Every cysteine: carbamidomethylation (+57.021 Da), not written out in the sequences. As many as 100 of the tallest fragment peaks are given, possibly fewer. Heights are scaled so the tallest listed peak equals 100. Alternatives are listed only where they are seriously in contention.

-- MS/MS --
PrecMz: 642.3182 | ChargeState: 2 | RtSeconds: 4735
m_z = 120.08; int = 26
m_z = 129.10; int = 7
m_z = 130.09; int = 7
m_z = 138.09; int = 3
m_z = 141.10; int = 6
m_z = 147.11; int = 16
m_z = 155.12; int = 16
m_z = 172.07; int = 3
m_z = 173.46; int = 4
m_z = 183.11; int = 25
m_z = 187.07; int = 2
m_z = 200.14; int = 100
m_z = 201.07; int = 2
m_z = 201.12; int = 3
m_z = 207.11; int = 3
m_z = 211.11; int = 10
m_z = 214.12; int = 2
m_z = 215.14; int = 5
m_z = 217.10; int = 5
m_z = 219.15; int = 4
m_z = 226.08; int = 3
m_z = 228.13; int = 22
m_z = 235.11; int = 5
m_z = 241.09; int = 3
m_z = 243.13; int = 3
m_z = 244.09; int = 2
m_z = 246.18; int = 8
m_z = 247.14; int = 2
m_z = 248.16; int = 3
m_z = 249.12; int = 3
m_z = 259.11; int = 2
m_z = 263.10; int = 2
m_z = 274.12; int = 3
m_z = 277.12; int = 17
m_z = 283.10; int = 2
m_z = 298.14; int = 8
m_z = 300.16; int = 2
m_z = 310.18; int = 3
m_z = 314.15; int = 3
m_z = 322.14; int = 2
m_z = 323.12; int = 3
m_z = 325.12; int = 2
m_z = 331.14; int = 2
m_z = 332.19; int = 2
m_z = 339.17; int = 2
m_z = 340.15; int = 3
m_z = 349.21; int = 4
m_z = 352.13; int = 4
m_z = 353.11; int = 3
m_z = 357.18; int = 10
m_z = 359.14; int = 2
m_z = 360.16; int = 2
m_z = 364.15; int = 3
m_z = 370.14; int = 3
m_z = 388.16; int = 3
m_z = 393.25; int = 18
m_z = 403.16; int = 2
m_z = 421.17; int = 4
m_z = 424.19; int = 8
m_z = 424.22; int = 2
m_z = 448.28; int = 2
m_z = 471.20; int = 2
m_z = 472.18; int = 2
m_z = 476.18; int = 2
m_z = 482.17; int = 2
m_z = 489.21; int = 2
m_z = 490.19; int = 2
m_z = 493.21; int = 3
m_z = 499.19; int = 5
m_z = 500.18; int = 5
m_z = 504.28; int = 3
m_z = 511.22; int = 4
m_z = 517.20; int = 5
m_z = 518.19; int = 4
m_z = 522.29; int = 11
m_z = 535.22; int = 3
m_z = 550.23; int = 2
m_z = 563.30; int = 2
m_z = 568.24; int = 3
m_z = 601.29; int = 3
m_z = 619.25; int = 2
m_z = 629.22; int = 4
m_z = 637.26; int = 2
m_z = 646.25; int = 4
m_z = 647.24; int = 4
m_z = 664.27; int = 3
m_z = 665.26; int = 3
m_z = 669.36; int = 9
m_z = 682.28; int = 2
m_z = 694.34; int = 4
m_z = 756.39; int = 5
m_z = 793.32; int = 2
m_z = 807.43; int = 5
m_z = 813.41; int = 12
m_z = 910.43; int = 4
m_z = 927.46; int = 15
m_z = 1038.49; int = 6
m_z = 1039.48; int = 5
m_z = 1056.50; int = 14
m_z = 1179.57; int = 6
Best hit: NLENGSFEFVK
Estimated probability: 99%
Not ruled out: none found
Precursor mass error: +1.9 ppm
Explained intensity: 64%
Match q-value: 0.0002
Protein: MORN repeat protein (HMPREF0397_0397, D5RB12)
Residues: 171-181
Precursor neutral mass: 1282.622 Da
Order taken from the database: N1-L2
Identified fragments: 200.14 = a2, 120.08 = immonium F, 228.13 = b2, 393.25 = y3, 277.12 = FE internal, 147.11 = y1, 927.46 = y8, 1056.50 = y9, 813.41 = y7, 522.29 = y4, 211.11 = b2-NH3, 357.18 = b3, 669.36 = y5, 246.18 = y2, 424.19 = FEF internal, 129.10 = y1-H2O, 130.09 = y1-NH3, 1038.49 = y9-H2O, 217.10 = SF-H2O internal, 215.14 = LE-CO internal, 1039.48 = y9-NH3, 235.11 = SF internal, 756.39 = y6, 910.43 = y8-NH3, 421.17 = GSFE internal, 219.15 = FV-CO internal, 511.22 = b5-NH3, 226.08 = EN-H2O internal, 241.09 = NGS-H2O internal, 504.28 = y4-H2O, 364.15 = SFE internal, 249.12 = FE-CO internal, 340.15 = b3-NH3, 207.11 = SF-CO internal, 243.13 = LE internal, 172.07 = NG internal, 259.11 = NGS internal, 339.17 = b3-H2O, 247.14 = FV internal, 244.09 = EN internal

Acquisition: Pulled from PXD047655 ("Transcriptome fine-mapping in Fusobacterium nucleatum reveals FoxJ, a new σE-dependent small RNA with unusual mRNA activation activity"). Sample organism: Fusobacterium nucleatum subsp. nucleatum ATCC 23726. Cleaved with trypsin. Acquired on Orbitrap Fusion with HCD.